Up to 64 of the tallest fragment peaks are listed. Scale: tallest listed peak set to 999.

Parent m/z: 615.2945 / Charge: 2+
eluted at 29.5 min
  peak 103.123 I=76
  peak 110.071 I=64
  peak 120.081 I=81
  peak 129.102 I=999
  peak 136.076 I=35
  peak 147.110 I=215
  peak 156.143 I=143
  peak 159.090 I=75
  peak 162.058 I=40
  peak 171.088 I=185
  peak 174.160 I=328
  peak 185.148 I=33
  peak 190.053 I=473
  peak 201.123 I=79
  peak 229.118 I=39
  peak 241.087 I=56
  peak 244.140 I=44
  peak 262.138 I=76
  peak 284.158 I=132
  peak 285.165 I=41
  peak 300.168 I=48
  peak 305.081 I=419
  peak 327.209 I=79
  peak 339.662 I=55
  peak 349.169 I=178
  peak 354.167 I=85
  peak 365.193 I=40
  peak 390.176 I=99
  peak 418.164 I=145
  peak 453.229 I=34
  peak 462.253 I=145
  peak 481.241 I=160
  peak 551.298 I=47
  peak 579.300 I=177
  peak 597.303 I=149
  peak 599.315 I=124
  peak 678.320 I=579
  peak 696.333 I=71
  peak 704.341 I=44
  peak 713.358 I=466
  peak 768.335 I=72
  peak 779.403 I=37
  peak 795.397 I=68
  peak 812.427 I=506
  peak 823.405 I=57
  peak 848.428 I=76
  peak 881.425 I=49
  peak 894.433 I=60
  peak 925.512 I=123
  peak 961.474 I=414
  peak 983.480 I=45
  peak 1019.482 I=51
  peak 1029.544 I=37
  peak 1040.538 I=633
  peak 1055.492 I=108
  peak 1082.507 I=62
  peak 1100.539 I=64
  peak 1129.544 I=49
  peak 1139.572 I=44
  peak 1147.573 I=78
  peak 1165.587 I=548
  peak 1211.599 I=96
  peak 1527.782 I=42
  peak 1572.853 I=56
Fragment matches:
262.138: y2 +DK
349.169: y3 +S
462.253: y4 +L
599.315: y5 +H
713.358: y6 +N
812.427: y7 +V
925.512: y8 +L
1040.538: y9 +D
190.053: b1 +(+42.01)-M(+15.99)
305.081: b2 +D
418.164: b3 +L
768.335: b6 +VNH
881.425: b7 +L
129.102: y1-H2O
696.333: y6-NH3
795.397: y7-NH3
354.167: b3-CH4SO
704.341: b6-CH4SO
1019.482: b9-CH4SO
162.058: a1
201.123: internal LS
229.118: internal DL
365.193: internal NHL
110.071: immonium H
Matches:
1) (+42.01)-M(+15.99)DLVNHLSDK	99%
Elemental formula: C51H84N14O19S | Calculated mass: 1228.5758 Da | Precursor error: -1.1 ppm | Intensity explained: 51% | Cleavages seen: 8 of 9 | Neutral mass: 1228.574 Da | Order taken from the database: D9-K10

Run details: The sample was digested using trypsin.